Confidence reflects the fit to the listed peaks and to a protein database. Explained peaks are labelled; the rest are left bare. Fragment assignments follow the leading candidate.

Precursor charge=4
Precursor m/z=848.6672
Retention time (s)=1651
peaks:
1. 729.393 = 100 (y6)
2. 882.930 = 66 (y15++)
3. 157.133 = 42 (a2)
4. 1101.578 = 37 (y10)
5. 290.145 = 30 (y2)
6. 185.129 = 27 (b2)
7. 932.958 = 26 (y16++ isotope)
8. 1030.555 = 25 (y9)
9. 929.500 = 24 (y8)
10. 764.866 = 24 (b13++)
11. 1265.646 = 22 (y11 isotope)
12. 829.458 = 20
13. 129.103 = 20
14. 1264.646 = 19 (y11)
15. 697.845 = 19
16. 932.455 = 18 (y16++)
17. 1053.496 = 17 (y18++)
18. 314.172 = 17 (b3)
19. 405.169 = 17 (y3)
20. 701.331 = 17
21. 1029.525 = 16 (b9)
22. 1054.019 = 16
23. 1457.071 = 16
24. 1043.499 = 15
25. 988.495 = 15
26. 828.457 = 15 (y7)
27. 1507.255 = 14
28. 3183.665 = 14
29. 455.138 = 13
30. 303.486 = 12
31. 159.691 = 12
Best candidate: ALEM(+15.99)KPLETQENQVANWEYATTVPVKDDR
How sure: firm
PTMs: oxidation on M4
Chemical formula: C147H231N39O51S
Theoretical neutral mass: 3390.6402 Da
Precursor mass error: -0.1 ppm
Bonds covered: 14 of 28
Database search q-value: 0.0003
Protein match: Pyruvate:ferredoxin oxidoreductase (nifJ, A0A4P9C5U9)
Taxon: Eubacterium maltosivorans
Precursor neutral mass: 3390.640 Da

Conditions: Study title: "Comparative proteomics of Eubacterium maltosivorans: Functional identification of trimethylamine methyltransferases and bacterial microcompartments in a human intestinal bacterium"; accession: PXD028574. Material from Eubacterium maltosivorans was analysed. Enzyme used for proteolysis: trypsin. The measurements used Orbitrap Exploris 480 as the mass spectrometer and HCD for fragmentation.